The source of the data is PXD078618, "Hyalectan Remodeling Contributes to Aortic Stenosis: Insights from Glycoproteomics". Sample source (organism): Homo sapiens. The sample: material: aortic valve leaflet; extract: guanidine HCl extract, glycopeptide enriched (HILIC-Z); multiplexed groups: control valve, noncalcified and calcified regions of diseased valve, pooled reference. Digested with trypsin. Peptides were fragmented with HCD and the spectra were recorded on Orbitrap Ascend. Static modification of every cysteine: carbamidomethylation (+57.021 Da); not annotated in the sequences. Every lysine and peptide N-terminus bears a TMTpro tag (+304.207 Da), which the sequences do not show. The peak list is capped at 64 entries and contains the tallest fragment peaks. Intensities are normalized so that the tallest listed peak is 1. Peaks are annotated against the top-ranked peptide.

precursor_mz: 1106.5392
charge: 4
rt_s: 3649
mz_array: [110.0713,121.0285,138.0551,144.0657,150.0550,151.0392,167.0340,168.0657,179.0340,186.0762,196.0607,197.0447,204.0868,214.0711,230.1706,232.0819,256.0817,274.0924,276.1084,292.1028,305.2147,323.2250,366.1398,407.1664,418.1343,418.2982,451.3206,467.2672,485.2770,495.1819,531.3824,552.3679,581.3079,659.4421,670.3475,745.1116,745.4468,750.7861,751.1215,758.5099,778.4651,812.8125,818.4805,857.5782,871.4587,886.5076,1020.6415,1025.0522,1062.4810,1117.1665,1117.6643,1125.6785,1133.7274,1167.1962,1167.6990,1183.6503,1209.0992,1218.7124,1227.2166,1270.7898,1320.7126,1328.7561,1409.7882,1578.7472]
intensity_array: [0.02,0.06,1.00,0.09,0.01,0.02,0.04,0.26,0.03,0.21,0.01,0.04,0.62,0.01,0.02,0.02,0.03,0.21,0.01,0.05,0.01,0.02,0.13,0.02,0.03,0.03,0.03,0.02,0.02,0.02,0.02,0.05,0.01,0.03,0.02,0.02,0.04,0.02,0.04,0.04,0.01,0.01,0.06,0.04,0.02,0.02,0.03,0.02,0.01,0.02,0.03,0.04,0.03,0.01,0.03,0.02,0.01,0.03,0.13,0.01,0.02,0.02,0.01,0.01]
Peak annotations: {"138.0551": "oxonium HexNAc fragment", "204.0868": "oxonium HexNAc", "168.0657": "oxonium HexNAc-2H2O", "186.0762": "oxonium HexNAc-H2O", "1227.2166": "Y1(2+)", "366.1398": "oxonium HexHexNAc", "144.0657": "oxonium HexNAc fragment", "818.4805": "Y1(3+)", "552.3679": "y2", "758.5099": "b4", "857.5782": "b5", "1125.6785": "Y0(2+)", "751.1215": "Y0(3+) isotope", "1020.6415": "b6", "659.4421": "b3", "1133.7274": "b7", "418.2982": "b1", "451.3206": "y1", "1328.7561": "Y2(2+)", "531.3824": "b2", "110.0713": "H immonium", "750.7861": "Y0(3+)", "1409.7882": "Y3(2+)", "1270.7898": "b8", "305.2147": "tag ion"}
Sequence: LLQVVYLHSNNITK plus an N-glycan near 2173 Da; its composition is open (confidence 90%)
Measured neutral mass: 4422.128 Da